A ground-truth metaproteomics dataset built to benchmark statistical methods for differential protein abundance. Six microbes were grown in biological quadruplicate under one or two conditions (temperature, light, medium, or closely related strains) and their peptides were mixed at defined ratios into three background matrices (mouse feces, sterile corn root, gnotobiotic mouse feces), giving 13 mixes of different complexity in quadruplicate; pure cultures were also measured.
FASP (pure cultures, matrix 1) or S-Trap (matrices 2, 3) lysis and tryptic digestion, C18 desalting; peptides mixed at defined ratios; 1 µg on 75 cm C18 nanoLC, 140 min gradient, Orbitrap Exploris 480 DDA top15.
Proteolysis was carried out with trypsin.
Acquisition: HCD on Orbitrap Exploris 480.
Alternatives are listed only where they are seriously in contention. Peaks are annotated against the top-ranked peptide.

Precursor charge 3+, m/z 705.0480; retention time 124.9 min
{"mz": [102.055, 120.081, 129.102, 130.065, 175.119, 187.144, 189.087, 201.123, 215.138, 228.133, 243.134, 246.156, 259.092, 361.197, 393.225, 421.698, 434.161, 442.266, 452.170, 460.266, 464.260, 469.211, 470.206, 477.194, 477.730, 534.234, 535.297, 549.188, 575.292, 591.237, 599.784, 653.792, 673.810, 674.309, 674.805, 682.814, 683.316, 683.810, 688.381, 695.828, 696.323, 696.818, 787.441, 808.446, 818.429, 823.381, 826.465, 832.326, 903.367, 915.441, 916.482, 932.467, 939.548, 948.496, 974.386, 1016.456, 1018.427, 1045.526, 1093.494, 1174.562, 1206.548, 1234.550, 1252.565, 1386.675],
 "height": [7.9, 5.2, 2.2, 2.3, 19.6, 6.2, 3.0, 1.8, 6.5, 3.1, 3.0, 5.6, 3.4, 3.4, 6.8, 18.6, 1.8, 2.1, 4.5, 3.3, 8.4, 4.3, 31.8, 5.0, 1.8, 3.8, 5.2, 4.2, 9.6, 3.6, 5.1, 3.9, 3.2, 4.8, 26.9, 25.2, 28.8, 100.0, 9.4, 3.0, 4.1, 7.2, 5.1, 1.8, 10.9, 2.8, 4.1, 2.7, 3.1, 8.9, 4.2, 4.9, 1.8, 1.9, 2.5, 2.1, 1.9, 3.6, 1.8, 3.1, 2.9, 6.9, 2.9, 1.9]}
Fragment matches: 175.119 -> y_1+ +R, 361.197 -> y_2+ +W, 460.266 -> y_3+ +V, 575.292 -> y_4+ +D, 688.381 -> y_5+ +L, 787.441 -> y_6+ +V, 916.482 -> y_7+ +E, 1045.526 -> y_8+ +E, 1174.562 -> y_9+ +E, 215.138 -> b_2+ +TI, 442.266 -> b_4+ +VQ, 826.465 -> b_8+, 939.548 -> b_9+ +L, 808.446 -> b_8-H2O+, 187.144 -> a_2+, 102.055 -> imm(E)
Likeliest peptide: TIVQPSTVLEEEVLDVWR
P(correct): 0.99
PTMs: none | Formula: C95H153N23O31 | Theoretical neutral mass: 2112.1103 Da | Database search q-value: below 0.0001 | Organism: Rhizobium johnstonii